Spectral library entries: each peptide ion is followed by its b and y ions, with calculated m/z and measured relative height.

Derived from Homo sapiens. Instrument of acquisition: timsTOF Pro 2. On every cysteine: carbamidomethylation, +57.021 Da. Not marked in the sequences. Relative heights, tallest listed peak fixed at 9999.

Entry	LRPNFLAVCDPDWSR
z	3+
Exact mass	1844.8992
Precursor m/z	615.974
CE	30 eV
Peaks
- 270.192; 4663 "b2"
- 330.659; 5541 "y5(2+)"
- 371.224; 7045 "b6(2+)"
- 406.742; 5908 "b7(2+)"
- 448.230; 2900 "y3"
- 456.277; 4765 "b8(2+)"
- 481.288; 4455 "b4"
- 517.722; 5283 "y8(2+)"
- 553.240; 5649 "y9(2+)"
- 563.257; 3471 "y4"
- 628.357; 9999 "b5"
- 660.310; 5078 "y5"
- 741.441; 5336 "b6"
- 775.337; 4921 "y6"
- 812.478; 5180 "b7"
- 911.546; 3161 "b8"
- 935.368; 7148 "y7"
- 1034.436; 4921 "y8"
- 1071.577; 3366 "b9"
- 1105.473; 2590 "y9"
- 1186.604; 2954 "b10"
- 1218.557; 4145 "y10"
$$$$

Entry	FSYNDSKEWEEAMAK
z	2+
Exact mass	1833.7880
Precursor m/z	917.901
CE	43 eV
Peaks
- 512.214; 6703 "b4"
- 549.270; 4834 "y5"
- 627.241; 5605 "b5"
- 714.273; 8681 "b6"
- 842.368; 5932 "b7"
- 864.392; 6264 "y7"
- 971.411; 6264 "b8"
- 1208.562; 6923 "y10"
- 1286.532; 9999 "b10"
$$$$

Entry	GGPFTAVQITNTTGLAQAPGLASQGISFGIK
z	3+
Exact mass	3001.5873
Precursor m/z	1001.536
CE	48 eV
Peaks
- 359.171; 9999 "b4"
- 531.256; 9057 "b6"
- 551.319; 6601 "y5"
- 630.325; 7167 "b7"
- 637.859; 8207 "y13(2+)"
- 673.377; 9149 "y14(2+)"
- 721.424; 849 "y7"
- 758.383; 944 "b8"
- 871.467; 1698 "b9"
- 936.515; 4716 "y9"
- 972.515; 4433 "b10"
- 1007.552; 4812 "y10"
- 1274.710; 5756 "y13"
- 1345.675; 3584 "b14"
- 1345.747; 3020 "y14"
$$$$